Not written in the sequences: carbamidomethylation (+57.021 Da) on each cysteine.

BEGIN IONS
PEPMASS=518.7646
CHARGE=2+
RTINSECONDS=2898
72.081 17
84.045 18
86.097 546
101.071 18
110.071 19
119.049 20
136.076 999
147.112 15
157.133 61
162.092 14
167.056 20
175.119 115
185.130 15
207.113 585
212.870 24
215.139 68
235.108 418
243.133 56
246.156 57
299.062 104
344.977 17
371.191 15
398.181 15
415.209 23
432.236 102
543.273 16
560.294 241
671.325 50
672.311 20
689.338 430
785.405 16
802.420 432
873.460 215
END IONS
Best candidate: YAIEQWAR
Confidence: high
Formula: C48H69N13O13
Monoisotopic mass: 1035.5138 Da
Error: +0.8 ppm
Explained intensity: 94%
Protein: Glutamine--fructose-6-phosphate transaminase (Isomerizing) (glmS, A0ACD4B807)
Peak assignments:
mz,ion
84.045,imm E-H2O
86.097,imm L/I
101.071,imm Q
136.076,imm Y
157.133,internal AI-CO
175.119,y1
185.130,internal AI
207.113,a2
215.139,internal IE-CO
235.108,b2
243.133,internal IE
246.156,y2
371.191,internal IEQ
415.209,y3-NH3
432.236,y3
543.273,y4-NH3
560.294,y4
671.325,y5-H2O
672.311,y5-NH3
689.338,y5
802.420,y6
873.460,y7

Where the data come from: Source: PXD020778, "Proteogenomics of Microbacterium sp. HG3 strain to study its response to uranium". Material from Microbacterium sp. was analysed. Sample conditions: strain: HG3. Protease used: trypsin. Instrument: Q Exactive HF.